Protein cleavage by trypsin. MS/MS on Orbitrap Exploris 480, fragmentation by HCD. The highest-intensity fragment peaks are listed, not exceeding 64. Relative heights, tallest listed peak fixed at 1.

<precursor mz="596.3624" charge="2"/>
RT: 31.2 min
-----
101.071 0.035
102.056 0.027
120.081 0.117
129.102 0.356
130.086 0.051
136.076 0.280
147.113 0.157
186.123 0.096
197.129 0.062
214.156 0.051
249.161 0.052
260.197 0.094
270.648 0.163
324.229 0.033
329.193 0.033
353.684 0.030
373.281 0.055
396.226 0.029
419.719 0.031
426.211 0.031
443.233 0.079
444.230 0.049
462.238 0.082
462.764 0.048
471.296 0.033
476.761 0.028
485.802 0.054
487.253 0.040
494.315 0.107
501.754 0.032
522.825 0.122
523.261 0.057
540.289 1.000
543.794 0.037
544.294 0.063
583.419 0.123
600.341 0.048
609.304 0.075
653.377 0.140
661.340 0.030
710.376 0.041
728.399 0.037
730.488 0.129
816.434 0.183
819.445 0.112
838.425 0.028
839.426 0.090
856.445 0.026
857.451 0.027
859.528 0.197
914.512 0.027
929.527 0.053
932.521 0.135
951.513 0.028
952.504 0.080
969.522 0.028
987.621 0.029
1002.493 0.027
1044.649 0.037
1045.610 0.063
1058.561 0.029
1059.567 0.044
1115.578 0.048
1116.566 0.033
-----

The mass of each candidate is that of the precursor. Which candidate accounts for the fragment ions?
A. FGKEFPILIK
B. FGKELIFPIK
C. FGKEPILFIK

A fits best.

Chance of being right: 99%
Fragment matches: y1 (147.113); y2 (260.197); y3 (373.281); y5 (583.419); y6 (730.488); y7 (859.528); y8 (987.621); y8++ (494.315); y9 (1044.649); y9++ (522.825); b4 (462.238); b5 (609.304); b6++ (353.684); b7 (819.445); b8 (932.521); b9 (1045.610); y1-H2O (129.102); y1-NH3 (130.086); y8-NH3++ (485.802); b4-H2O (444.230); b8-H2O (914.512); int. PIL (324.229); int. FPIL (471.296); int. EFPI (487.253); immonium E (102.056); immonium F (120.081)
Likely also present: QLDEKLEIYIPNGPR (3+), giving y3 (329.193); y5 (540.289); y6 (653.377); y7 (816.434); b7 (856.445); y8 (929.527); b8 (969.522); y9 (1058.561)